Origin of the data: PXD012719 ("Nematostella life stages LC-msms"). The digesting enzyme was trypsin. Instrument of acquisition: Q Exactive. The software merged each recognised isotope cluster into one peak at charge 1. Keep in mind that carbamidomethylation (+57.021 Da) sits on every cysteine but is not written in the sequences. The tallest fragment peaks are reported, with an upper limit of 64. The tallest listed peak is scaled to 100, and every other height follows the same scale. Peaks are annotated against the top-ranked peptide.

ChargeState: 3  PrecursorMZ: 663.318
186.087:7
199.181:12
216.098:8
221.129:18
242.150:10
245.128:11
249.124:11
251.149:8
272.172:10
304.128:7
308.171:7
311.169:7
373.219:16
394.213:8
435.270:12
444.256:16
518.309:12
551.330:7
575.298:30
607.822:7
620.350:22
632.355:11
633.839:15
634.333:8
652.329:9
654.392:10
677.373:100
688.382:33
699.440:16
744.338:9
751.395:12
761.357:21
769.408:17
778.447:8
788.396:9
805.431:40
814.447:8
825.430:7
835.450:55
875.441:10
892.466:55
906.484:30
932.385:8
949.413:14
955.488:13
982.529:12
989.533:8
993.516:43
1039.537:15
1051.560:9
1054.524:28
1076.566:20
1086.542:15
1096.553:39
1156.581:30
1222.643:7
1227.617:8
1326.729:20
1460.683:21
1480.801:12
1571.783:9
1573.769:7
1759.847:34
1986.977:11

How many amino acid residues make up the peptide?
Number of residues: 18.

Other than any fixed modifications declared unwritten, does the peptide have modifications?
No, none.

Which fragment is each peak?
435.270 y3, 620.350 y5, 677.373 y6, 805.431 y7, 892.466 y8, 1039.537 y9, 1096.553 y10, 242.150 b2, 761.357 b7, 949.413 b9, 788.396 y7-17, 875.441 y8-17, 744.338 b7-17, 932.385 b9-17

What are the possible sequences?
LQNGYNAMGFSQGGQFLR [confident]